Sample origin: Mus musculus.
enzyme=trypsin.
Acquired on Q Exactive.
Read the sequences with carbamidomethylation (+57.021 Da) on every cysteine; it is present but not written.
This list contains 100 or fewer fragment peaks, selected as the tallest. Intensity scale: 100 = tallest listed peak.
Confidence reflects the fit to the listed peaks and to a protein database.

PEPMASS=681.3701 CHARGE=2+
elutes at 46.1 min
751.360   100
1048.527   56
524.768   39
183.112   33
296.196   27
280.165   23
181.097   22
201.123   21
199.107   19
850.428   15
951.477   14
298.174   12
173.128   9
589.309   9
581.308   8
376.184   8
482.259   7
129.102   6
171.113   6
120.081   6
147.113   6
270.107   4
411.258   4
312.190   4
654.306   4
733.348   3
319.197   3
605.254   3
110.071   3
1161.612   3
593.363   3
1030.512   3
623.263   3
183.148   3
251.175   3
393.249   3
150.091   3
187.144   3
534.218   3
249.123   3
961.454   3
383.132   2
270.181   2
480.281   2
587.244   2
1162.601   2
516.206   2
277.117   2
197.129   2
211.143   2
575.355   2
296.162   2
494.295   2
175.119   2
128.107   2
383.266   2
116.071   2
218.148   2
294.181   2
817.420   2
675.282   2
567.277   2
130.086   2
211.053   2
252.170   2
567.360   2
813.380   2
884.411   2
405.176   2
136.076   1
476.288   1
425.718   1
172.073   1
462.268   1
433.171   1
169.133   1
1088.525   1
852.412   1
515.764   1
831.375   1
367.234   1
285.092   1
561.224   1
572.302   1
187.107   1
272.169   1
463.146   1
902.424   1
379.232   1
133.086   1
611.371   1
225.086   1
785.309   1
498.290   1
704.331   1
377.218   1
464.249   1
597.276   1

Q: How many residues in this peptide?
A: The peptide has 13 residues.

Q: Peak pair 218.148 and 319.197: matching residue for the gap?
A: The two peaks differ by 101.049; this matches threonine (T), residue mass 101.048.

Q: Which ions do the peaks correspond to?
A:
147.113 → y1
218.148 → y2
319.197 → y3
482.259 → y4
654.306 → y6
751.360 → y7
376.184 → y7 2+
850.428 → y8
425.718 → y8 2+
951.477 → y9
1048.527 → y10
524.768 → y10 2+
1161.612 → y11
581.308 → y11 2+
201.123 → b2
411.258 → b4
611.371 → b6
129.102 → y1-H2O
130.086 → y1-NH3
464.249 → y4-H2O
733.348 → y7-H2O
1030.512 → y10-H2O
515.764 → y10-H2O 2+
572.302 → y11-H2O 2+
183.112 → b2-H2O
296.196 → b3-H2O
393.249 → b4-H2O
494.295 → b5-H2O
593.363 → b6-H2O
173.128 → a2
383.266 → a4
169.133 → int VP-CO
171.113 → int PT-CO
181.097 → int PT-H2O
183.148 → int LP-CO
197.129 → int VP
199.107 → int PT
211.143 → int LP
270.107 → int PGD
280.165 → int PTV-H2O
294.181 → int TLP-H2O
298.174 → int PTV
312.190 → int TLP
433.171 → int PGDY
534.218 → int PGDYT
567.277 → int PTVPGD
605.254 → int PGDYTA
136.076 → imm. Y

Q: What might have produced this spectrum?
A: VTLPTVPGDYTAK
Posterior probability: 0.99

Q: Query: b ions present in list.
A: b2, b4 and b6.

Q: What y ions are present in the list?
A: y1, y2, y3, y4, y6, y7, y8, y9, y10 and y11.

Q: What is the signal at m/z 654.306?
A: m/z 654.306 is due to y6, that is, the last 6 residues (GDYTAK), charge 1+.